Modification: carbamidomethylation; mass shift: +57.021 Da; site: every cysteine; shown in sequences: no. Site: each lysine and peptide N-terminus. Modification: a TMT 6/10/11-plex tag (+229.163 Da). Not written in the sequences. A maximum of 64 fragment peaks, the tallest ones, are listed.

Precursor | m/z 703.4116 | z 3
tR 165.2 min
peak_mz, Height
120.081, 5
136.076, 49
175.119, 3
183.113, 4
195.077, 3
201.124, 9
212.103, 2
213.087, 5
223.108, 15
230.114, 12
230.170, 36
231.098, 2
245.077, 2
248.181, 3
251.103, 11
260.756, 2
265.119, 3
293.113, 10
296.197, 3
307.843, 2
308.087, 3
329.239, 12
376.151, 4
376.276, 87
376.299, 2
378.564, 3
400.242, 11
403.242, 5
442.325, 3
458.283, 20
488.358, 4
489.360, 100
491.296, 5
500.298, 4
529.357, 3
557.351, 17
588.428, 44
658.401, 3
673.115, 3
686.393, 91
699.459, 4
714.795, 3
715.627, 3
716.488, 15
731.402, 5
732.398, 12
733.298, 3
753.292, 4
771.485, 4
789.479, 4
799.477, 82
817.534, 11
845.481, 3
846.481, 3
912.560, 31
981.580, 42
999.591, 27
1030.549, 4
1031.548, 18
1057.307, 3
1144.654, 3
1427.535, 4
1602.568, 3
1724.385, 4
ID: VEVELLSYETQVLK
Probability: 0.99
Modified residues: only the fixed ones
Elemental formula: C91[13C]8H164N18[15N]2O29
Backbone bonds with an ion: 12 of 13
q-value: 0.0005
Protein match: Dystonin (DST, Q03001)
Organism: Homo sapiens
Measured neutral mass: 2107.213 Da
Order taken from the database: Y8-E9
Ion assignments: Imm-Y (136.076), internal LS-18 (183.113), internal LS (201.124), internal TQ-18 (212.103), internal ET-18 (213.087), internal SY-28 (223.108), internal TQ (230.114), cleaved tag (230.170), internal ET (231.098), internal SY (251.103), internal YE-28 (265.119), internal YE (293.113), b1 (329.239), y1 (376.276), b2 (458.283), y2 (489.360), a3 (529.357), b3 (557.351), y3 (588.428), a4 (658.401), b4 (686.393), y4-17 (699.459), y4 (716.488), a5 (771.485), b5 (799.477), y5 (817.534), b6 (912.560), b7-18 (981.580), b7 (999.591), b8-18 (1144.654)

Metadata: The sample comes from Homo sapiens. Recorded for this sample: material: lung tissue; clinical group: never-smoker lung adenocarcinoma without EGFR or ALK alteration; extract: tryptic peptides, high-pH reversed-phase fraction, global proteome; fraction: 12. For digestion, trypsin was used. MS2 spectra: HCD, acquired on Q Exactive.